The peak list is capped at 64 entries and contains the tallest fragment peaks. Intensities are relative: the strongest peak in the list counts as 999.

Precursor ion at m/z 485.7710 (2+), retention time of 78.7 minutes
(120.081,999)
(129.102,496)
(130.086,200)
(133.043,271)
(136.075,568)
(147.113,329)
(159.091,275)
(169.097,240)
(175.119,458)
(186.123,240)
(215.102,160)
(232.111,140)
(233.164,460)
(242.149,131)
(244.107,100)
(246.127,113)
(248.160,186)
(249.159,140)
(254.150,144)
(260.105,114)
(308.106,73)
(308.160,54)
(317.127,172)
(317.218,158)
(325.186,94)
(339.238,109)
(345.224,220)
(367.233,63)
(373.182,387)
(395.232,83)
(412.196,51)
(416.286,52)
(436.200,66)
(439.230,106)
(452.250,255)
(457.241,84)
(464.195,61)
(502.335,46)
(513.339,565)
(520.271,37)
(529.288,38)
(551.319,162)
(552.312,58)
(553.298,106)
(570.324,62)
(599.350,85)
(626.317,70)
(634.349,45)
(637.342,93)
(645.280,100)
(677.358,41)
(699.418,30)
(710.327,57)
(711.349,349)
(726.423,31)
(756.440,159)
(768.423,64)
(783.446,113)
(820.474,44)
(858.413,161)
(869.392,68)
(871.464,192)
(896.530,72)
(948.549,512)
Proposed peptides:
  VDGWPVGLK	almost certain, 99%
PTMs: none; Chemical formula: C46H71N11O12; Precursor mass error: -0.9 ppm; Share of listed intensity explained: 28%; Bond coverage: 8 of 8; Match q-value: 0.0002; Precursor neutral mass: 969.527 Da; Stretches of unproven order: none
Assignments:
(120.081,999) <?>
(129.102,496) <y(1)-H2O>
(130.086,200) <y(1)-NH3>
(133.043,271) <?>
(136.075,568) <?>
(147.113,329) <y(1)>
(159.091,275) <imm(W)>
(169.097,240) <?>
(175.119,458) <?>
(186.123,240) <?>
(215.102,160) <b(2)>
(232.111,140) <?>
(233.164,460) <?>
(242.149,131) <?>
(244.107,100) <?>
(246.127,113) <?>
(248.160,186) <?>
(249.159,140) <?>
(254.150,144) <int. PVG>
(260.105,114) <?>
(308.106,73) <?>
(308.160,54) <?>
(317.127,172) <?>
(317.218,158) <y(3)>
(325.186,94) <?>
(339.238,109) <?>
(345.224,220) <?>
(367.233,63) <int. PVGL>
(373.182,387) <?>
(395.232,83) <?>
(412.196,51) <?>
(416.286,52) <y(4)>
(436.200,66) <?>
(439.230,106) <?>
(452.250,255) <?>
(457.241,84) <?>
(464.195,61) <?>
(502.335,46) <?>
(513.339,565) <y(5)>
(520.271,37) <?>
(529.288,38) <?>
(551.319,162) <?>
(552.312,58) <?>
(553.298,106) <?>
(570.324,62) <?>
(599.350,85) <?>
(626.317,70) <?>
(634.349,45) <?>
(637.342,93) <?>
(645.280,100) <?>
(677.358,41) <?>
(699.418,30) <y(6)>
(710.327,57) <?>
(711.349,349) <b(7)>
(726.423,31) <?>
(756.440,159) <y(7)>
(768.423,64) <?>
(783.446,113) <?>
(820.474,44) <?>
(858.413,161) <?>
(869.392,68) <?>
(871.464,192) <y(8)>
(896.530,72) <?>
(948.549,512) <?>

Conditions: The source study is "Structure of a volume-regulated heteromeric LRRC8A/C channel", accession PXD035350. Species in the dataset: Homo sapiens and Mus musculus. Digestion was done with trypsin. Note that the instrument was Orbitrap Exploris 480.